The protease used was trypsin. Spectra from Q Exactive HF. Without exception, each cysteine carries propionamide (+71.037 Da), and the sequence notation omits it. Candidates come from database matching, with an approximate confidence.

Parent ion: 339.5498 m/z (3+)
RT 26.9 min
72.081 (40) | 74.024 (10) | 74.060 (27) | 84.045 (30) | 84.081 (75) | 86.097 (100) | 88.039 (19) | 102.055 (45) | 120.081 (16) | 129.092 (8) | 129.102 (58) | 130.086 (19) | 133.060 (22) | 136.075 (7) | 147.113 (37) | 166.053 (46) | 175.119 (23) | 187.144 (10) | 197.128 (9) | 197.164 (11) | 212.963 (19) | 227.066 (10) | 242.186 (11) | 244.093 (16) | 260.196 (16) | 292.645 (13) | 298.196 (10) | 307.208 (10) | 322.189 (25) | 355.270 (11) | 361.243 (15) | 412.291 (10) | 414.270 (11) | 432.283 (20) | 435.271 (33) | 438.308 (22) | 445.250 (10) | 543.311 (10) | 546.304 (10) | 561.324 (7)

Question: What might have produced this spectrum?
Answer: KLLTEATLK
Probability correct: 0.99

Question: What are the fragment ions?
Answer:
147.113 → y(1)
74.060 → y(1) 2+
260.196 → y(2)
361.243 → y(3)
432.283 → y(4)
561.324 → y(5)
242.186 → b(2)
355.270 → b(3)
129.102 → y(1)-H2O
130.086 → y(1)-NH3
414.270 → y(4)-H2O
543.311 → y(5)-H2O
438.308 → b(4)-H2O
84.045 → E-H2O immonium
84.081 → K-NH3 immonium
86.097 → L/I immonium
102.055 → E immonium

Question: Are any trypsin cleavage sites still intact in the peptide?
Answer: missed=1; after K1.

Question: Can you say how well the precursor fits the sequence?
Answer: We calculate m/z 339.5499, so the error is -0.2 ppm.

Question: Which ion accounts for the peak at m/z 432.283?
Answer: The m/z 432.283 peak is y(4), meaning the last 4 residues (ATLK), charge 1+.

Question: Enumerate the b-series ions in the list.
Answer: b2 and b3.